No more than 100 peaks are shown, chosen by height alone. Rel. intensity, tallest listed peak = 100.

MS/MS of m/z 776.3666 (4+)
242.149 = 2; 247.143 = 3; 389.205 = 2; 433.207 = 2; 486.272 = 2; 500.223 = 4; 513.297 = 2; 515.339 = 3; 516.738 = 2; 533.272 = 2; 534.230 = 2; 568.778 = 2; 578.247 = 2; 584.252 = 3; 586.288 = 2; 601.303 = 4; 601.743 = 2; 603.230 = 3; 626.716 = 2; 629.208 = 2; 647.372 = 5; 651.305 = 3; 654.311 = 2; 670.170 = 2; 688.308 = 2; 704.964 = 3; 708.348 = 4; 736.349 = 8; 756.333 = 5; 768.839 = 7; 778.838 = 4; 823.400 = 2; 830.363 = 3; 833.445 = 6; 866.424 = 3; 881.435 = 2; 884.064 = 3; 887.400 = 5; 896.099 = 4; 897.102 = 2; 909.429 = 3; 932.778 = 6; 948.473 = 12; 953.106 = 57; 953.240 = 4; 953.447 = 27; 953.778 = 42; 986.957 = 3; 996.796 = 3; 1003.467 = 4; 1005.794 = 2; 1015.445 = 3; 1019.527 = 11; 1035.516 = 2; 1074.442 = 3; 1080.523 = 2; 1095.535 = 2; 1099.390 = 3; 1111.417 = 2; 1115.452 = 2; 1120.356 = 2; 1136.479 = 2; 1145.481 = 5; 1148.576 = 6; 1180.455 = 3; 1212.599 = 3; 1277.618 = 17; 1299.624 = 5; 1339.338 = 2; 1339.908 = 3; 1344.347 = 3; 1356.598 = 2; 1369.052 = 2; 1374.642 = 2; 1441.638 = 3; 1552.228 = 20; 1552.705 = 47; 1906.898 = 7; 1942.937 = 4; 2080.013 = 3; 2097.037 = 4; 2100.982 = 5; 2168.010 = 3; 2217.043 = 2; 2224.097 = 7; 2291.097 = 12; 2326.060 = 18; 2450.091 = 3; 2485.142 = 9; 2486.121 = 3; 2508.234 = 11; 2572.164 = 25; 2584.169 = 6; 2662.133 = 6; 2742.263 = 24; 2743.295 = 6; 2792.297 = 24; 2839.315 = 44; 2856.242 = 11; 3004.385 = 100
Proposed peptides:
1) VFNGLSNM[+15.9949]GSHTGKELDKGVQGLNHGM[+15.9949]DK: probable, 90%
Modified residues: oxidation on M8 and oxidation on M27 | Chemical formula: C129H208N40O45S2 | Error: -9.2 ppm | Matched intensity: 18% | Bond coverage: 12 of 28 | From protein: Suprabasin (SBSN, Q6UWP8) | Residues: 68-96 | Taxon: Homo sapiens | Neutral mass: 3101.437 Da | Order not shown by the fragments: V1-F2, G4-L5, N7-M8, G9-S10, T12-D17, G19-V20, L23-K29
Annotated peaks: 2839.315 is y27-NH3, 2572.164 is y24, 2742.263 is y26, 2485.142 is y23, 2224.097 is y21, 1299.624 is y12, 887.400 is y8, 1942.937 is y18, 601.303 is b6-NH3, 247.143 is b2, 2080.013 is y19, 830.363 is y7, 1015.445 is y9, 823.400 is y8-CH4SO, 586.288 is y11²⁺, 1035.516 is b20-H2O²⁺
Probably co-isolated: FQEEADSVSQTLAK (2+), giving 647.372 is y6, 1019.527 is y10, 1148.576 is y11, 1277.618 is y12

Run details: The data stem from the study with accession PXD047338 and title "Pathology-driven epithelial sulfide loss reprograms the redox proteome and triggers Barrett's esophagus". Source organism: Homo sapiens. The proteins were cleaved with trypsin. Acquisition was done on timsTOF Pro 2.